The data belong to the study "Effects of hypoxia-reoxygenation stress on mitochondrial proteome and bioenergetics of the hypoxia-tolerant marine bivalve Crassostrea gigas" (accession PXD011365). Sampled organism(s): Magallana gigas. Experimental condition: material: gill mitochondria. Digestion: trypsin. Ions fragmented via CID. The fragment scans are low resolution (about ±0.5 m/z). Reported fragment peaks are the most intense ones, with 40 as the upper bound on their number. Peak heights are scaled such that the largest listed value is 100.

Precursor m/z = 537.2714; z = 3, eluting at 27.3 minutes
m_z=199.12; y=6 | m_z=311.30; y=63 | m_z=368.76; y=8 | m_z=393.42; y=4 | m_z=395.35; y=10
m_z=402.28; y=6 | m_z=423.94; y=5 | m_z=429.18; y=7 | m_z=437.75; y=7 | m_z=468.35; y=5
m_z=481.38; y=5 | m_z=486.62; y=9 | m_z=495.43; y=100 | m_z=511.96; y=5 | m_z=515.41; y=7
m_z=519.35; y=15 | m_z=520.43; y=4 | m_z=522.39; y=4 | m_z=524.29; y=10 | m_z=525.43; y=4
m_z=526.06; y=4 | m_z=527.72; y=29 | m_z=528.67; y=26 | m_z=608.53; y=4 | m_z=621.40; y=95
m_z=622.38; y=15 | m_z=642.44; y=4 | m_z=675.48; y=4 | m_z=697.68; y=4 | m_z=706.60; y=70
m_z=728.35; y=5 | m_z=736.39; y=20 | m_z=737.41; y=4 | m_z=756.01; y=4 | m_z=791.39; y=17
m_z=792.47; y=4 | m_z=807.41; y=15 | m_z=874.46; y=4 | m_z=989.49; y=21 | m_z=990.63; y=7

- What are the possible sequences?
  * VVKNFSQADPEYGR | high

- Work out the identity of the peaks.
  199.12 (b2), 311.30 (y5++), 368.76 (y6++), 393.42 (b7-H2O++), 395.35 (y3), 402.28 (b7++), 437.75 (b8++), 468.35 (y8++), 495.43 (b9++), 511.96 (y9++), 524.29 (y4), 525.43 (y4 isotope), 608.53 (b11++), 621.40 (y5), 622.38 (y5 isotope), 642.44 (y11++), 675.48 (b6), 706.60 (y12++), 736.39 (y6), 737.41 (y6 isotope), 756.01 (y13++), 807.41 (y7), 874.46 (b8), 989.49 (b9), 990.63 (b9 isotope)

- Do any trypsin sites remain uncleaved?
  1: after K3.

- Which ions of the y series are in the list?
  y3, y4, y5, y6, y7, y8, y9, y11, y12 and y13.

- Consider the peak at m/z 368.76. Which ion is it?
  That's y6++ at m/z 368.76, in other words the last 6 residues (DPEYGR), charge 2+.

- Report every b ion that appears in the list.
  b2, b6, b7, b8, b9 and b11.